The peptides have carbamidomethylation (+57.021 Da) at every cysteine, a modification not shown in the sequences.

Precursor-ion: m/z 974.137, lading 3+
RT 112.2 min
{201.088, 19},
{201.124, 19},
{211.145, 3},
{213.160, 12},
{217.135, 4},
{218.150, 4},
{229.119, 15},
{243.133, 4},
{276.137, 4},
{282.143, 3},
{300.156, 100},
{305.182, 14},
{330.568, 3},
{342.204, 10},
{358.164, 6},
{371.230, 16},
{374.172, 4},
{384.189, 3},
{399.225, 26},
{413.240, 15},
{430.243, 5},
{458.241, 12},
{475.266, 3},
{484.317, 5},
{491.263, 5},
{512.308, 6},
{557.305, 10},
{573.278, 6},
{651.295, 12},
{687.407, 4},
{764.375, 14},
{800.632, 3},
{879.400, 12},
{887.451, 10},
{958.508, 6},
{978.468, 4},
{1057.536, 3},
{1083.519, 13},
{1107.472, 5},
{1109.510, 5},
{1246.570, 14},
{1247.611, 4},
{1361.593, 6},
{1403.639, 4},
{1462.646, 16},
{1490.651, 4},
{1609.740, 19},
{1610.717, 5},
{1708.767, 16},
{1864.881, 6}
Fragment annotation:
mz,ion
218.150,y2 +AK
305.182,y3 +S
491.263,y4 +W
651.295,y5 +C
764.375,y6 +I
879.400,y7 +D
978.468,y8 +V
1109.510,y9 +M
1246.570,y10 +H
1361.593,y11 +D
1462.646,y12 +T
1609.740,y13 +F
1708.767,y14 +V
1864.881,y16 +GV
1083.519,y19++ +PGF
300.156,b3 +VAE
399.225,b4 +V
512.308,b5 +L
201.124,y2-NH3
374.172,y6-NH3++
282.143,b3-H2O
371.230,a4
201.088,internal AE
213.160,internal VL
229.119,internal EV
243.133,internal LE
342.204,internal EVL
413.240,internal AEVL
458.241,internal PGFGV
557.305,internal PGFGVV
First choice: VAEVLENPGFGVVFTDHMVDICWSAK (secure)
Modifications: only the fixed ones
Elemental formula: C132H198N32O39S2
Calculated monoisotopic mass: 2919.3935 Da
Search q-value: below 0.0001
Order taken from the database: V1-E3, E6-N7, P8-F10, G11-V12, A25-K26

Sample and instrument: Species of origin: Microbacterium sp. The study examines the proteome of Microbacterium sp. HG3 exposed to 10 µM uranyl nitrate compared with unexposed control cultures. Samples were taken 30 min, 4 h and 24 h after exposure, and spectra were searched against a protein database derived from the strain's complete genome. Sample conditions: strain: HG3. The sample was digested using trypsin. Spectra from Q Exactive HF.